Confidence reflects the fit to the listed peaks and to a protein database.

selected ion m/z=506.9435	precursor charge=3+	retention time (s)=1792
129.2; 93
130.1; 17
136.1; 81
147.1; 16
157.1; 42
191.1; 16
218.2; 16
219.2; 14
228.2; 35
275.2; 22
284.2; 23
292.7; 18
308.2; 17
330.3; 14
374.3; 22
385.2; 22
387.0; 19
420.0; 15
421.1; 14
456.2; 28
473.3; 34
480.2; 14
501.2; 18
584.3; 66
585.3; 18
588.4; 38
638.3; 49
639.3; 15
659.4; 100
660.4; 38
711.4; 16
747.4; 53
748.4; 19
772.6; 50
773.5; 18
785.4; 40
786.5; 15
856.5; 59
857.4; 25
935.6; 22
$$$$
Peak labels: 147.1 [y1]; 275.2 [y2]; 473.3 [y4]; 588.4 [y5]; 659.4 [y6]; 330.3 [y6²⁺]; 772.6 [y7]; 387.0 [y7²⁺]; 935.6 [y8]; 711.4 [y13²⁺]; 284.2 [b3]; 385.2 [b4]; 456.2 [b5]; 584.3 [b6]; 292.7 [b6²⁺]; 747.4 [b7]; 129.2 [y1-H2O]; 374.3 [y3 or b7²⁺]; 501.2 [precursor-H2O³⁺]; 136.1 [imm(Y)]; 585.3 [b6 13C]; 660.4 [y6 13C]; 748.4 [b7 13C]; 773.5 [y7 13C]
Candidate: PGETAQYLADVVKK
Estimated probability: 99%
Competing matches: none
Mods: none | Elemental formula: C68H111N17O22 | Mass error: -0.2 ppm | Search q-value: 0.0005 | From protein: cellulase (Ccel_0920, B8I8Q5) | Precursor neutral mass: 1517.809 Da

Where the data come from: Recorded for this sample: organism: Ruminiclostridium cellulolyticum + Desulfovibrio vulgaris + Methanospirillum hungatei + Methanosaeta concilii; strain: H10 + Hildenborough + JF-1 + GP6; material: cells (quad-culture cell pellet); medium: modified VM medium with 10 g/L cellulose. Proteins were cut into peptides with trypsin. For these measurements the instrument was LTQ Orbitrap Elite and fragmentation was done by HCD. MS2 resolution: low (0.5 m/z tolerance).